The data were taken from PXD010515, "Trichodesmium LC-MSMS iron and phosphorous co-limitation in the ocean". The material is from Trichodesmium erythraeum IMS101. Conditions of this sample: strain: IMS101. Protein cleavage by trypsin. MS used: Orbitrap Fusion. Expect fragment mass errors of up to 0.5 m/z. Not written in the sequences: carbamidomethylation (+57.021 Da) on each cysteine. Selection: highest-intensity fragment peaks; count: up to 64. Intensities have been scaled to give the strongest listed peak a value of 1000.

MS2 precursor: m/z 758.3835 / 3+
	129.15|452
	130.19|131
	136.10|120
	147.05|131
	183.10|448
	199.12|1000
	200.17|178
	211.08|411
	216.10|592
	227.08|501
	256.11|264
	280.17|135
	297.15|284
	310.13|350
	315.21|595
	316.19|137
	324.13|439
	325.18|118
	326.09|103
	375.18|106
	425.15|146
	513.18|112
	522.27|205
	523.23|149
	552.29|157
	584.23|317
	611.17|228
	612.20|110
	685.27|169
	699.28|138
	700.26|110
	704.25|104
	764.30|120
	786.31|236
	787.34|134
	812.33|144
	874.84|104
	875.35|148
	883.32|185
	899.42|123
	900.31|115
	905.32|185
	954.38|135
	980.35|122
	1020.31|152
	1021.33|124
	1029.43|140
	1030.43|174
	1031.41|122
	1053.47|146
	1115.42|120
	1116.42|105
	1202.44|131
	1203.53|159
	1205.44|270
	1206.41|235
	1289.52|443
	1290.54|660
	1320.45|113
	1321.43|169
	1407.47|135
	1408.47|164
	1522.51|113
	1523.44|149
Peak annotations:
147.05,y1+
310.13,y2+
425.15,y3+
611.17,y5+
905.32,y7+
1020.31,y8+
1205.44,y10+
1320.45,y11+
1407.47,y12+
704.25,y12++
1522.51,y13+
875.35,y15++
980.35,y17++
1029.43,y18++
216.10,b2+
315.21,b3+
685.27,b13++
129.15,y1-H2O+
297.15,b3-H2O+
136.10,imm. Y
612.20,y5+ isotope
1021.33,y8+ isotope
1206.41,y10+ isotope
Hits:
  SKVPILLDSN[Deamidated]GKDFFGEDYK, probable, 95%
Modifications: deamidation on N10
Theoretical neutral mass: 2272.1263 Da
Intensity explained: 36%
Cleavages seen: 13 of 19
Taxon: Trichodesmium erythraeum
Precursor neutral mass: 2272.129 Da
Stretches of unproven order: S1-K2, P4-I5, G11-K12, G16-E17